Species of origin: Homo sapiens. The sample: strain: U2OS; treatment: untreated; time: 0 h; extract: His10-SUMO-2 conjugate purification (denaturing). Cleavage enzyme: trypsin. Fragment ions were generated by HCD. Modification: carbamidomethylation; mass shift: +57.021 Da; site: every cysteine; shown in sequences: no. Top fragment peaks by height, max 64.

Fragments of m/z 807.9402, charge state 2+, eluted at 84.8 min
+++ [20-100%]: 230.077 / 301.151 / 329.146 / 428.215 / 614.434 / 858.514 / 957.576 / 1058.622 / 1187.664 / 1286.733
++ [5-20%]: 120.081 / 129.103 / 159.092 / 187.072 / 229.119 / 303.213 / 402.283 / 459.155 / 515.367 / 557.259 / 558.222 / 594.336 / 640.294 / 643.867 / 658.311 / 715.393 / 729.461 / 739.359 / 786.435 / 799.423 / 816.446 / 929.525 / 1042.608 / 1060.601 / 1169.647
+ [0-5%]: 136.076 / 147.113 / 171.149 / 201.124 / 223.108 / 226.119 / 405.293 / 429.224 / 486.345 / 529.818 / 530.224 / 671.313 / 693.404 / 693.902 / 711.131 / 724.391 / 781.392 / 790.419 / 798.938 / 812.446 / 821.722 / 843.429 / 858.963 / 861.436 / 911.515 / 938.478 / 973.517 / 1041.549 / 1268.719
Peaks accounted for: 147.113 [y1], 303.213 [y2], 402.283 [y3], 515.367 [y4], 614.434 [y5], 729.461 [y6], 858.514 [y7], 957.576 [y8], 1058.622 [y9], 529.818 [y9^2+], 1187.664 [y10], 594.336 [y10^2+], 1286.733 [y11], 643.867 [y11^2+], 693.404 [y12^2+], 230.077 [b2], 329.146 [b3], 428.215 [b4], 557.259 [b5], 658.311 [b6], 129.103 [y1-H2O], 1169.647 [y10-H2O], 1268.719 [y11-H2O], 640.294 [b6-H2O], 739.359 [b7-H2O], 301.151 [a3], 798.938 [parent-H2O^2+], 799.423 [parent-NH3^2+], 201.124 [int(TV)], 229.119 [int(EV)], 693.902 [y12^2+ isotope]
Possible sequences:
* (carb)-GEVVETVEDVIVRK (99%)
Formula: C69H119N19O25 | Cleavages seen: 12 of 13